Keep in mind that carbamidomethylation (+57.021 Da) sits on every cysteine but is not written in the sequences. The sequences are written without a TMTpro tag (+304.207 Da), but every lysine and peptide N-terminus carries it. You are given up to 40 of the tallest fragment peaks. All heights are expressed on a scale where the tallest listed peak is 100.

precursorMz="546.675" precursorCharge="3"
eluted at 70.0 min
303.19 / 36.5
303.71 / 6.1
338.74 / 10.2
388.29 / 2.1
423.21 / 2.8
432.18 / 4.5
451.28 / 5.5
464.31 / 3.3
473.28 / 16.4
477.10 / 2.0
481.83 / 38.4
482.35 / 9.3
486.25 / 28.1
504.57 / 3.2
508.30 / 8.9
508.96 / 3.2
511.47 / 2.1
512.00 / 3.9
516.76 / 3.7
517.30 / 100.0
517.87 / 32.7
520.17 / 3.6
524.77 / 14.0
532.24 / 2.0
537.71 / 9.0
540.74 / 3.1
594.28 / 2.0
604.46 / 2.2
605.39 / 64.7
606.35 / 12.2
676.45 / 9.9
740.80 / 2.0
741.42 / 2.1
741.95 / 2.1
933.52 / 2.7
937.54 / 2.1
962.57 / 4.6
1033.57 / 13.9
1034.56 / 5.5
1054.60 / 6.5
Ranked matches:
#1 GSTLSLVAPGK | 99%
Modifications: only the fixed ones
Elemental formula: C61[13C]14H130N14[15N]4O21
Share of listed intensity explained: 69%
Cleavages seen: 5 of 10
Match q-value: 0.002
Protein: Secreted protein (KY5_3197c, A0A291Q9R2)
Location: 388-398
Order not fixed by the main ion series: G1-L6
Identified fragments: 517.30 b8++, 605.39 y3, 481.83 b7++, 303.19 y3++, 473.28 b7-H2O++ or b7-NH3++, 1033.57 b8, 606.35 y3 isotope, 338.74 y4++, 676.45 y4, 508.30 y2, 1034.56 b8 isotope, 451.28 y1, 962.57 b7, 423.21 b6-H2O++, 388.29 y5++, 594.28 b10++, 532.24 b3-H2O

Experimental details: Sample species: Streptomyces formicae. Sample conditions: material: whole-cell biomass; medium: SFM agar; time: 5 days growth. Peptides were produced with trypsin as the protease. Run on Orbitrap Eclipse, fragmented with CID. The fragment scans are low resolution (about ±0.5 m/z).